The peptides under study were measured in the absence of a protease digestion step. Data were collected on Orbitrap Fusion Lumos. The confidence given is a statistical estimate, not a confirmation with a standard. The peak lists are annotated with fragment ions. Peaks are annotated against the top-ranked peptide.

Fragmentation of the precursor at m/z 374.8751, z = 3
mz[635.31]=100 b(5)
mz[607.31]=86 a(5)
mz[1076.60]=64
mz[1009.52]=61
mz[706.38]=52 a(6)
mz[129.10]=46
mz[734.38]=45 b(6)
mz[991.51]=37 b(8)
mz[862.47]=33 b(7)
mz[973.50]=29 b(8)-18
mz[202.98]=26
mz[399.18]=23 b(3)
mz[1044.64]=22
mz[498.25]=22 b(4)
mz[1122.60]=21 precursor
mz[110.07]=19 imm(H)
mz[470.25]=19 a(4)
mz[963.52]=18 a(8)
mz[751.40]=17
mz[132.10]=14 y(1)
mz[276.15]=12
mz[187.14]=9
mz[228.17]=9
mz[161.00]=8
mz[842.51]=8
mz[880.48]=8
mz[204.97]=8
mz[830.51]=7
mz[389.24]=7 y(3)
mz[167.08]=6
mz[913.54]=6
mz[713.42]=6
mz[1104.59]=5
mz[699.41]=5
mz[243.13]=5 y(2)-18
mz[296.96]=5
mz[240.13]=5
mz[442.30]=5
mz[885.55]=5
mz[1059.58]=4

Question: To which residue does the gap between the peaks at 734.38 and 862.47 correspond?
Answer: Gap 128.09: lysine (K), residue mass 128.09.

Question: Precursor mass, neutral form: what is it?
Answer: 1121.603 Da, found by subtracting 1.00728 from the m/z and multiplying the difference by 3.

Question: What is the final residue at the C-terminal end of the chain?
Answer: Leucine or isoleucine, written L/I.

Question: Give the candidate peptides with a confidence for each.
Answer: [Gln->pyro-Glu]-QMRVHVKEL
Estimated probability: 99%
Next best: nothing close

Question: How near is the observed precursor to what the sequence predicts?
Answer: Calculated m/z 374.8745 implies an error of +1.7 ppm.

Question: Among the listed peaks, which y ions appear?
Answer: y1 and y3.